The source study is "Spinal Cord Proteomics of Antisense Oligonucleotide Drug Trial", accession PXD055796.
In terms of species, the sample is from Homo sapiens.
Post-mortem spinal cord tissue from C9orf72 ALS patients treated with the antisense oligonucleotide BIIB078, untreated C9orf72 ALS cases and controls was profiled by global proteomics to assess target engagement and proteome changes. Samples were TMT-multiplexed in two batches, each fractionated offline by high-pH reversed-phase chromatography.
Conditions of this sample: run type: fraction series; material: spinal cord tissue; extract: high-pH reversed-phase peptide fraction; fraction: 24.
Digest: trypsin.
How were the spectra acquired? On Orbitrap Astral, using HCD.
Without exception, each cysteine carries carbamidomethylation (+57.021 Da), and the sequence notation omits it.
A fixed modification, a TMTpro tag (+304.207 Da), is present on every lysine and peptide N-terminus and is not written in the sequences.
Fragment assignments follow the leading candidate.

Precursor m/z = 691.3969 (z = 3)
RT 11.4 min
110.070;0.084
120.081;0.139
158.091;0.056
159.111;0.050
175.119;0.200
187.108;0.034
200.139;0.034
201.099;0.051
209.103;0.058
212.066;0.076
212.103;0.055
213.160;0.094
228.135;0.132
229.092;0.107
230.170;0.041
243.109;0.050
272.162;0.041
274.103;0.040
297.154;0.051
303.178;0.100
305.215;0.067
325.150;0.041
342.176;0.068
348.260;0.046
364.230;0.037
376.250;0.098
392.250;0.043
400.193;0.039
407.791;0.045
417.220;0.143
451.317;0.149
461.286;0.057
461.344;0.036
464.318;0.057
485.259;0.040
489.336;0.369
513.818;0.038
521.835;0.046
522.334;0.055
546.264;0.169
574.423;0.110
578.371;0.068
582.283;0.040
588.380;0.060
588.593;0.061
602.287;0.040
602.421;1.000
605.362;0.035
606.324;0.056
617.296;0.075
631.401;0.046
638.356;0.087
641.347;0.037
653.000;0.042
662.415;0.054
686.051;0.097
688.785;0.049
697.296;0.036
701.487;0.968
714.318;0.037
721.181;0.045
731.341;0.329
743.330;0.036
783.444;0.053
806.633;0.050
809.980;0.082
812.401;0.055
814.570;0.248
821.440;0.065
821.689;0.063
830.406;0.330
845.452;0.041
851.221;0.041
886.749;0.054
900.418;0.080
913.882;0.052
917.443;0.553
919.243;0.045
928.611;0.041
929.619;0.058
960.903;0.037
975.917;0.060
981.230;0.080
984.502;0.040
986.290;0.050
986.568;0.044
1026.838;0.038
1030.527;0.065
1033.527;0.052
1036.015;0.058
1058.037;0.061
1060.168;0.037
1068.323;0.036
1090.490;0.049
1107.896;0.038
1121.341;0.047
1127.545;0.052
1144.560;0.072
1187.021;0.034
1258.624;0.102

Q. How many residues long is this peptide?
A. Length: 16 residues.

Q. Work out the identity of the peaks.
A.
175.119	y1
303.178	y2
417.220	y3
546.264	y4
617.296	y5
731.341	y6
830.406	y7
917.443	y8
1030.527	y9
1144.560	y10
1258.624	y11
376.250	b1
489.336	b2
602.421	b3
701.487	b4
814.570	b5
928.611	b6
158.091	y1-NH3
400.193	y3-NH3
714.318	y6-NH3
812.401	y7-H2O
900.418	y8-NH3
1127.545	y10-NH3
348.260	a1
461.344	a2
574.423	a3
159.111	internal-SV-CO
187.108	internal-SV
200.139	internal-LN-CO
201.099	internal-NN-CO
213.160	internal-IV
228.135	internal-LN
229.092	internal-NN
243.109	internal-NQ
342.176	internal-LNN
305.215	cleaved tag

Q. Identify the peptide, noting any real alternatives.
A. ALIVLNNLSVNAENQR (confidence 99%)

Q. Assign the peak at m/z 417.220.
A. m/z: 417.220 | Ion: y3 | Description: the last 3 residues (NQR), charge 1+

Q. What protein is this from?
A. Armadillo repeat-containing X-linked protein 3 (ARMCX3, Q9UH62), residues 183 to 198.